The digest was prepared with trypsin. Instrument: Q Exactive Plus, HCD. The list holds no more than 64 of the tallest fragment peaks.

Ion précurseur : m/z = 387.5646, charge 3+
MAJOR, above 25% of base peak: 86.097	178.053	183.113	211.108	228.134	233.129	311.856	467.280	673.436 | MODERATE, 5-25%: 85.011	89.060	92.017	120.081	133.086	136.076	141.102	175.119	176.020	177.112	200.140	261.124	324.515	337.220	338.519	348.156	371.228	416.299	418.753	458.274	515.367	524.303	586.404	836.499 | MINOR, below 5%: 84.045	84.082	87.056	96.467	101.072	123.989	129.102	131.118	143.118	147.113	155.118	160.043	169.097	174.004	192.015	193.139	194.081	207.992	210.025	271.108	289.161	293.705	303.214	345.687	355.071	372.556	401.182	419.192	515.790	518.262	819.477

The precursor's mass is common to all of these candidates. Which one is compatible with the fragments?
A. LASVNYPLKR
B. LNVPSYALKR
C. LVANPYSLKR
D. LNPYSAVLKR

Final answer: D, LNPYSAVLKR. Per candidate, the matched b and y ions number 5 for A, 6 for B, 4 for C and 13 for D.

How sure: 99%
Peak annotations: 84.08 (K-NH3 immonium), 86.10 (L/I immonium), 87.06 (N immonium), 136.08 (Y immonium), 175.12 (y1), 200.14 (a2), 211.11 (b2-NH3), 228.13 (b2), 233.13 (int(PY-CO)), 261.12 (int(PY)), 293.71 (y5^2), 303.21 (y2), 311.86 (y8^3), 337.22 (y6^2), 348.16 (int(PYS)), 371.23 (int(SAVL)), 416.30 (y3), 418.75 (y7^2), 419.19 (int(PYSA)), 458.27 (y8-H2O^2), 467.28 (y8^2), 515.37 (y4), 515.79 (y9-NH3^2), 518.26 (int(PYSAV)), 524.30 (y9^2), 586.40 (y5), 673.44 (y6), 819.48 (y7-NH3), 836.50 (y7)